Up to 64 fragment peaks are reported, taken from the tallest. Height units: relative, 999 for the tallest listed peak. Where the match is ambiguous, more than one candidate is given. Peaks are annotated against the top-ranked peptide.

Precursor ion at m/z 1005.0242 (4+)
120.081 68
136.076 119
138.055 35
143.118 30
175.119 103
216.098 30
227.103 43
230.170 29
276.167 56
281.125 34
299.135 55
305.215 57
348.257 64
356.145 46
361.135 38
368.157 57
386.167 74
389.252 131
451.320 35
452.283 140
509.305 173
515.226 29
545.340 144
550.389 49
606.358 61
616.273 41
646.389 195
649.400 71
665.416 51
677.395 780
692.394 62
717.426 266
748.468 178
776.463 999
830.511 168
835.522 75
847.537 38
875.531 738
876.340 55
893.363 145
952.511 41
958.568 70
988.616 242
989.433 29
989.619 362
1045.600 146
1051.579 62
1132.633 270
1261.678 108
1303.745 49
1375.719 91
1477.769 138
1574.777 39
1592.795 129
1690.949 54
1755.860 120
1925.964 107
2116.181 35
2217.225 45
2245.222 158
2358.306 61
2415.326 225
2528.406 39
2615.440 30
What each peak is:
mz,ion
120.081,imm(F)
136.076,imm(Y)
175.119,y1
216.098,int. TN
276.167,y2
281.125,int. PSN-H2O
299.135,int. PSN
305.215,cleaved tag
361.135,int. TSGD
386.167,int. PSNS
389.252,y3
452.283,b1
509.305,b2
545.340,y5
606.358,b3
646.389,y6
649.400,a4
677.395,b4
717.426,y7
748.468,a5
776.463,b5
830.511,y8
847.537,a6
875.531,b6
958.568,y9
988.616,b7
1045.600,y10
1132.633,y11
1261.678,y12
1375.719,y13
1574.777,y15-NH3
2245.222,b20-H2O
Interpretation: [TMTpro]-FGPAVVLPSNSFTSGDIVGLYDTNESSQLATGVLTR
Conf.: very strong
Mods: a TMTpro tag on the N-terminus | Error: -0.7 ppm | Explained intensity: 71% | Bonds covered: 19 of 35 | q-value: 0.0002 | Protein match: DNA-binding protein SMUBP-2 (Ighmbp2, Q9EQN5) | Position in protein: 72-107

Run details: Source organism: Rattus norvegicus. Experimental condition: material: hippocampus; time: aged (70 weeks old at start); tmt mix: ethanol gavage and water gavage rats; fraction: 9. The digest was prepared with trypsin. Measurements were performed with Q Exactive HF as the instrument.